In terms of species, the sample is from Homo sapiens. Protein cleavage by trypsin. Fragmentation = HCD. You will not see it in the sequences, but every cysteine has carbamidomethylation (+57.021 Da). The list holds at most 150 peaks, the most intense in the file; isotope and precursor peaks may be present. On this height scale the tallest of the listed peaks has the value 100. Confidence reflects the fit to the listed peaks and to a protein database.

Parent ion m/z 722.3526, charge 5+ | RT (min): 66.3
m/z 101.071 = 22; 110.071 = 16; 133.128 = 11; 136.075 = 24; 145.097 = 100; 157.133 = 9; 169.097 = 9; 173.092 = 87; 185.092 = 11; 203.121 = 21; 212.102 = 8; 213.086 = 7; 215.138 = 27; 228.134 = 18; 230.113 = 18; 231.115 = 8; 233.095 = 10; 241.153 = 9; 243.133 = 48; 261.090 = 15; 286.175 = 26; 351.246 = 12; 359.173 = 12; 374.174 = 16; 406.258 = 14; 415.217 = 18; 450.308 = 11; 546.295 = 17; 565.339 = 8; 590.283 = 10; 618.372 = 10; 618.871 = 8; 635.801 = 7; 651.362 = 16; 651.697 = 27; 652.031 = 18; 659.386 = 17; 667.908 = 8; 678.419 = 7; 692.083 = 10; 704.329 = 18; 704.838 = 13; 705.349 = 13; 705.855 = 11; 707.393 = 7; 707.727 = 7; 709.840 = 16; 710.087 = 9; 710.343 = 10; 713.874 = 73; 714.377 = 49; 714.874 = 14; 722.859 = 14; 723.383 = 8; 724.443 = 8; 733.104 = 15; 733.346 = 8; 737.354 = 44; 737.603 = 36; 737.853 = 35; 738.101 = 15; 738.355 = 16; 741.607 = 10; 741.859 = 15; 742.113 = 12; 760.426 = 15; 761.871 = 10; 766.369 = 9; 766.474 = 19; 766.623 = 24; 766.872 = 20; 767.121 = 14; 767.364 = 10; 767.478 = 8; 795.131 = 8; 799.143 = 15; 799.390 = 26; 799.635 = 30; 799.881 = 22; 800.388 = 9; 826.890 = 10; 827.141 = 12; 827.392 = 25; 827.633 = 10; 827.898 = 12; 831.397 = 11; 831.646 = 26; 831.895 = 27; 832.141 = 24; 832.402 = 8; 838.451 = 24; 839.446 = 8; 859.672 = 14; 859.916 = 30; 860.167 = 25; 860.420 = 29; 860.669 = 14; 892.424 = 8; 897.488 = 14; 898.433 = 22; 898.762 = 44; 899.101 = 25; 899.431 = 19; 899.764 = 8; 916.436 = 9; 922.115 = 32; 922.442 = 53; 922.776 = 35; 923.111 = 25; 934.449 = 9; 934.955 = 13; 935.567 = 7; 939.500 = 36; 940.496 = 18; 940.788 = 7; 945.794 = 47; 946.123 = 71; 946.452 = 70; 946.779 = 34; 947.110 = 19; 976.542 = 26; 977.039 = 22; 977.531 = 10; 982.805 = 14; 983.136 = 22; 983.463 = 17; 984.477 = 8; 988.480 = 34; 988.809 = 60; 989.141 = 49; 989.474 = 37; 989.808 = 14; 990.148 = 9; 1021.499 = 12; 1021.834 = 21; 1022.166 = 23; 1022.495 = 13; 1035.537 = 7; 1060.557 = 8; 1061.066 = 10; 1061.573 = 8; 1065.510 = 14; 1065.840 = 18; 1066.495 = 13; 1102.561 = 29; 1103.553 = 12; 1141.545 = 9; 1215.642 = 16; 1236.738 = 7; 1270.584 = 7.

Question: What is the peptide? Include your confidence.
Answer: TALEMVQAAGTDRHCVTFVLHEEDHTLGNSLR (confidence 99%)

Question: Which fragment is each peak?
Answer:
145.10,a2+
173.09,b2+
946.12,y25+++ isotope
946.45,y25+++ 2nd isotope
988.81,y26+++ isotope
922.44,y24+++ isotope
989.14,y26+++ 2nd isotope
945.79,y25+++
898.76,y23+++ isotope
989.47,y26+++ 3rd isotope
922.78,y24+++ 2nd isotope
946.78,y25+++ 3rd isotope
988.48,y26+++
922.12,y24+++
286.18,b3+
923.11,y24+++ 3rd isotope
899.10,y23+++ 2nd isotope
827.39,b8-NH3+
1022.17,b27+++ 2nd isotope
101.07,immonium Q
898.43,y23+++
1021.83,b27+++ isotope
899.43,y23+++ 3rd isotope
230.11,int. AGT
704.33,y12++
415.22,b4+
546.30,y5+
659.39,y6+
374.17,int. LEM
110.07,immonium H
760.43,y7+
897.49,y8+
1022.50,b27+++ 3rd isotope
934.96,y16++ isotope
1021.50,b27+++
359.17,int. MVQ
1141.55,y10+
934.45,y16++
212.10,int. AGT-H2O
1270.58,y11+
635.80,y11++

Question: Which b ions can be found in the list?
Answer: b2, b3, b4 and b27.

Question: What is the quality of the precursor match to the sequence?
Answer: Since the calculated m/z is 722.3534, the error works out to -1.1 ppm.

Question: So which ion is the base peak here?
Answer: m/z 145.097 is identified as a2+, representing the first 2 residues (TA), charge 1+, minus CO.